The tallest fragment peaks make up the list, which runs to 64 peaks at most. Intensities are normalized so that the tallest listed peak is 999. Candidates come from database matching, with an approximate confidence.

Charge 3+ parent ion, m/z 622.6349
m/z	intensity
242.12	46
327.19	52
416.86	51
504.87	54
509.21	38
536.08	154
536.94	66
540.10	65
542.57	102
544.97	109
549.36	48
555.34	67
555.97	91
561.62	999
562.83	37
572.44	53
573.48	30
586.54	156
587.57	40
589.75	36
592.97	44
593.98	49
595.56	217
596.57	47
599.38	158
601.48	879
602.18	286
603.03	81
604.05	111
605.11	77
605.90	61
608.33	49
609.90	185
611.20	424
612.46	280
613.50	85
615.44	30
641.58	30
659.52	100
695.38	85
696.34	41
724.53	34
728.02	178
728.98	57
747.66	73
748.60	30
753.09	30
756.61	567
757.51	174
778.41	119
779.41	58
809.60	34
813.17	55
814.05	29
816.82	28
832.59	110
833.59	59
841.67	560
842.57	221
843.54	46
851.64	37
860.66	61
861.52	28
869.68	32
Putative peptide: ALGLGHNDQQHSVM[Oxidation]QSK
Match probability: 99%
Mods: oxidation on M14; Elemental formula: C76H124N26O27S; Calculated mass: 1864.8850 Da; Share of listed intensity explained: 46%; Specificity: one end was not made by the enzyme
Annotated peaks:
242.12	46	b3
327.19	52	?
416.86	51	?
504.87	54	?
509.21	38	?
536.08	154	?
536.94	66	?
540.10	65	?
542.57	102	y14 3+
544.97	109	y9 2+
549.36	48	b6
555.34	67	?
555.97	91	?
561.62	999	y15 3+
562.83	37	?
572.44	53	?
573.48	30	?
586.54	156	b11 2+
587.57	40	?
589.75	36	?
592.97	44	?
593.98	49	?
595.56	217	?
596.57	47	?
599.38	158	y16 3+
601.48	879	?
602.18	286	y10 2+
603.03	81	?
604.05	111	?
605.11	77	?
605.90	61	?
608.33	49	y5
609.90	185	?
611.20	424	?
612.46	280	?
613.50	85	?
615.44	30	?
641.58	30	?
659.52	100	y11 2+
695.38	85	y6
696.34	41	y6 iso1
724.53	34	?
728.02	178	y12 2+
728.98	57	?
747.66	73	?
748.60	30	?
753.09	30	?
756.61	567	y13 2+
757.51	174	?
778.41	119	b8
779.41	58	b8 iso1
809.60	34	?
813.17	55	?
814.05	29	?
816.82	28	?
832.59	110	y7 or y15-H2O 2+
833.59	59	?
841.67	560	y15 2+
842.57	221	?
843.54	46	?
851.64	37	?
860.66	61	?
861.52	28	?
869.68	32	?

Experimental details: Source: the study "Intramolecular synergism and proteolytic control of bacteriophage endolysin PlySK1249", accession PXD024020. The study's record names Streptococcus agalactiae FSL S3-026 and Streptococcus dysgalactiae subsp. equisimilis SK1249. Protease used: trypsin. Fragment tolerance: 0.5 m/z.